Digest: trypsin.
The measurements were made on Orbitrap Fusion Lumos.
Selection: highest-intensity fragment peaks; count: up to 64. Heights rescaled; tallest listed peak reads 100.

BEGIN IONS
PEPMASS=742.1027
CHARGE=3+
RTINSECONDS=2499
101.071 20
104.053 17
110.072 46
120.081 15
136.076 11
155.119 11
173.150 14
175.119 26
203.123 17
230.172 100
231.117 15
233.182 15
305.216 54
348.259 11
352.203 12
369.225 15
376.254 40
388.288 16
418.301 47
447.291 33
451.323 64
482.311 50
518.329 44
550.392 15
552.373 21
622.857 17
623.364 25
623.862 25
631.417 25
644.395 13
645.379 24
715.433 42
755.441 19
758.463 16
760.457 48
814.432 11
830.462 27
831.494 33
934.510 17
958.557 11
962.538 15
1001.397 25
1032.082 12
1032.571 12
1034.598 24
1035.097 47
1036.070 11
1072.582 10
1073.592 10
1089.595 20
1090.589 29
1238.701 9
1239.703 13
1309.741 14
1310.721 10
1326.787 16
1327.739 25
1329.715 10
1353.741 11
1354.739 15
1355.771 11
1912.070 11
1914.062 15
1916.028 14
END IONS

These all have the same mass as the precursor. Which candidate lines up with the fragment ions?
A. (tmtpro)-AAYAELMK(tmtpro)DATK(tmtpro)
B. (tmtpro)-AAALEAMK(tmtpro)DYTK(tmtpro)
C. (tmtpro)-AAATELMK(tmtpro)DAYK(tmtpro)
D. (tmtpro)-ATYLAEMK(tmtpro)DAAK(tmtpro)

Answer: B
b and y ions matched: 4 for A, 12 for B, 4 for C and 2 for D.

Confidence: secure
Peaks accounted for: 451.323 -> y(1), 305.216 -> intact tag, 760.457 -> b(5), 518.329 -> b(3), 715.433 -> y(3), 376.254 -> b(1), 831.494 -> b(6), 447.291 -> b(2), 830.462 -> y(4), 631.417 -> b(4), 552.373 -> y(2), 755.441 -> b(9)++, 104.053 -> Imm-M, 962.538 -> b(7), 348.259 -> a(1), 136.076 -> Imm-Y